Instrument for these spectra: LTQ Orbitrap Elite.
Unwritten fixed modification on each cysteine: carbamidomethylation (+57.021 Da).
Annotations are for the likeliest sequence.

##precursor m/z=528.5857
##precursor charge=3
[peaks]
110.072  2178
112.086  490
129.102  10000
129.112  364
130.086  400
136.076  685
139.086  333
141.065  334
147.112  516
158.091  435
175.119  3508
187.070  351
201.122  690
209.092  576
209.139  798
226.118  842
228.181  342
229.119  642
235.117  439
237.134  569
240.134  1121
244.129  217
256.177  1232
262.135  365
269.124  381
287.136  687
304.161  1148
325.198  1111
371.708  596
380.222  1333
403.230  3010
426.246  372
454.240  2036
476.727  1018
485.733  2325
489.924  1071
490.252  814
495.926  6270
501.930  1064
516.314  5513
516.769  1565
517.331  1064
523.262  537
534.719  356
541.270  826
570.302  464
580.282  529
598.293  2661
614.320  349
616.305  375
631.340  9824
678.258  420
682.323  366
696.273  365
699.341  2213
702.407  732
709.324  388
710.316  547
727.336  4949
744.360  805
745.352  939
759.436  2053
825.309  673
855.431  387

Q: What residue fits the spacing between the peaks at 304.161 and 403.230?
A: The observed gap, 99.069, agrees with the residue mass of valine (V), 99.068.

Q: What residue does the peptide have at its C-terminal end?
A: R (arginine).

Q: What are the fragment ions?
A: {"175.119": "y(1)", "304.161": "y(2)", "403.230": "y(3)", "516.314": "y(4)", "631.340": "y(5)", "759.436": "y(6)", "380.222": "y(6)++", "516.769": "y(9)++", "256.177": "b(2)", "696.273": "b(6)", "825.309": "b(7)", "534.719": "b(9)++", "158.091": "y(1)-NH3", "287.136": "y(2)-NH3", "614.320": "y(5)-NH3", "371.708": "y(6)-NH3++", "325.198": "b(3)-H3PO4", "454.240": "b(4)-H3PO4", "541.270": "b(5)-H3PO4", "598.293": "b(6)-H3PO4", "678.258": "b(6)-H2O", "727.336": "b(7)-H3PO4", "855.431": "b(8)-H3PO4", "485.733": "b(9)-H3PO4++", "129.112": "a(1)", "228.181": "a(2)", "495.926": "precursor-H3PO4+++", "187.070": "int. GE", "201.122": "int. DL-CO", "229.119": "int. DL", "244.129": "int. KD", "112.086": "imm R-NH3"}

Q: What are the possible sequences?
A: RVS[+79.9663]ESGEKDLVER
Certainty: 98%
Other contenders: none